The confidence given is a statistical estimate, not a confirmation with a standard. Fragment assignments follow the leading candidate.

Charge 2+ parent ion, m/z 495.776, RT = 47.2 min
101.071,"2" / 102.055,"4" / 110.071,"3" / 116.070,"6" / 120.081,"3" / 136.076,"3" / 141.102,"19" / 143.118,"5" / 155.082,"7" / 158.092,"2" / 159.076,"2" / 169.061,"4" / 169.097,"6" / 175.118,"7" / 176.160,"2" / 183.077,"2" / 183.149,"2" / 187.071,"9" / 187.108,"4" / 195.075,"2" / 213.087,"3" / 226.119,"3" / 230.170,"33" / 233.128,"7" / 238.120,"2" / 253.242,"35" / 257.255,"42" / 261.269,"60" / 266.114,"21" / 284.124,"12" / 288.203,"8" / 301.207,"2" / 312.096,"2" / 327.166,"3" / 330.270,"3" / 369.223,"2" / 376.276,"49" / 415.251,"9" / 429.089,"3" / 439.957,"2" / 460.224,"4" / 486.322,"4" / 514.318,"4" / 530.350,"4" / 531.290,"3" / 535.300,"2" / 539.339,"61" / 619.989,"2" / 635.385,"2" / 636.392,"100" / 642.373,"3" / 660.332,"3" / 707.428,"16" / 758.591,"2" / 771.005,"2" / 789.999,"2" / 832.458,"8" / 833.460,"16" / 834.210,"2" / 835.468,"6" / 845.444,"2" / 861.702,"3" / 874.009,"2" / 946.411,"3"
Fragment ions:
376.276 → y1 +K(+229.16)
539.339 → y2 +Y
636.392 → y3 +P
707.428 → y4 +A
187.071 → b2 +EG
284.124 → b3 +P
169.061 → b2-H2O
266.114 → b3-H2O
102.055 → a1
159.076 → a2
141.102 → internal PA-CO
155.082 → internal GP
169.097 → internal PA
226.119 → internal GPA
136.076 → imm Y
230.170 → tag ion
Peptide call: EGPAPYK(+229.16)
ID confidence: strong
Close rivals: none in contention
Modifications: a TMT 6/10/11-plex tag on K7 | Chemical formula: C43[13C]4H72N9[15N]O13 | Backbone bonds with an ion: 5 of 6 | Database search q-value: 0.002 | Protein match: Adenylyl cyclase-associated protein (MGAL_10B040903, A0A8B6D2D4) | Position in protein: 196-202 | Order taken from the database: E1-G2

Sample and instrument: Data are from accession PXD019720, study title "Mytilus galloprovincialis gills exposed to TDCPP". Sample: Mytilus galloprovincialis. The sample: run type: fraction series; material: gills; mixed conditions: control, solvent control (acetone) and TDCPP 10 µg/L at 7 and 28 days; extract: high pH reversed-phase peptide fraction; fraction: fraction 1. Enzyme used for proteolysis: trypsin. Measurements were performed with LTQ Orbitrap Elite as the instrument.